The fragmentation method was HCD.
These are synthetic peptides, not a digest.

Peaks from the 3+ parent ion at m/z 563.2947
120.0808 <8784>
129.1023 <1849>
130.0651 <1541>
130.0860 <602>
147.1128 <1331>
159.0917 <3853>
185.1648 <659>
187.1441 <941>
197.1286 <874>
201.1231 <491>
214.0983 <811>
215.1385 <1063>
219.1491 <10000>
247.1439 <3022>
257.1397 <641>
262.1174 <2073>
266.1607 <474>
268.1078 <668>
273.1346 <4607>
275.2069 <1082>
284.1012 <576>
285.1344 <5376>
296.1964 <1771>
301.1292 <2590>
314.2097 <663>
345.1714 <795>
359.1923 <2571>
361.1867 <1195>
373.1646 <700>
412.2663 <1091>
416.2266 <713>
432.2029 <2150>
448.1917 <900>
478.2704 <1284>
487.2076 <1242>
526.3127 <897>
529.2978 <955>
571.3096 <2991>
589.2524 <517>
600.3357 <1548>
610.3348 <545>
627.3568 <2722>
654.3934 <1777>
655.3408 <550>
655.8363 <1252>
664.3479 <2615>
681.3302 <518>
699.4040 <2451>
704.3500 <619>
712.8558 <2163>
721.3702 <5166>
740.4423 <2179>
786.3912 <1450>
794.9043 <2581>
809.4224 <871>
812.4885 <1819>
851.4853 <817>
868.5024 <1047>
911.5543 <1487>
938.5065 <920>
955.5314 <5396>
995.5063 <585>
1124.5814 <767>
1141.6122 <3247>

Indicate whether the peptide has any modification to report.
None to report.

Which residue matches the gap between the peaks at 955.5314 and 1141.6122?
That is a gap of 186.0808, so it matches tryptophan (W) (residue mass 186.0793).

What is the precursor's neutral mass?
1686.862 Da [(m/z − 1.00728) × 3].

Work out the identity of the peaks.
mz,ion
120.08,imm. F
129.10,y1-18
130.09,y1-17
147.11,y1
159.09,imm. W
187.14,int LT-28
197.13,int LT-18
215.14,int LT
219.15,a2
247.14,b2
262.12,int FN
266.16,int HK
273.13,int NW-28
275.21,y2
301.13,int NW
345.17,int WW-28
361.19,b3
373.16,int WW
412.27,y3
478.27,y8^2
487.21,int NWW
526.31,y4
571.31,y9^2
610.33,y5-17
627.36,y5
655.34,y10-18^2
655.84,y10-17^2
664.35,y10^2
712.86,y11-17^2
721.37,y11^2
740.44,y6
786.39,y12-17^2
794.90,y12^2
868.50,y7
938.51,y8-17
955.53,y8
1124.58,y9-17
1141.61,y9

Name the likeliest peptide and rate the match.
VFNWWSQLTNHKK [99%]